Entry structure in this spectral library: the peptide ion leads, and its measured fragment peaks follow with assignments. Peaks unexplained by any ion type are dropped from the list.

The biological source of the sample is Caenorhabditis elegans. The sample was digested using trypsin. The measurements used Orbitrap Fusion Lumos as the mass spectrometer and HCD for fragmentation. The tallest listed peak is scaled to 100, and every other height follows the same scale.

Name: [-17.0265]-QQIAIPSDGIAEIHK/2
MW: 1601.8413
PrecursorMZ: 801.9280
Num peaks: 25
129.102 2 y1-H2O
185.129 2 internal IA
240.098 11 b2
266.162 3 y2-H2O
284.172 8 y2
300.120 3 internal PSD
325.188 23 a3
353.183 100 b3
357.141 2 internal PSDG
396.228 2 a4
397.257 4 y3
424.221 61 b4
470.226 4 internal PSDGI
526.298 3 y4
533.784 7 y10²⁺
537.304 2 b5
541.266 3 internal PSDGIA
597.338 5 y5
767.443 9 y7
882.473 4 y8
969.505 5 y9
1048.545 9 y10-H2O
1066.557 77 y10
1067.559 78 y10 M+1
1179.642 3 y11
Reliability: very high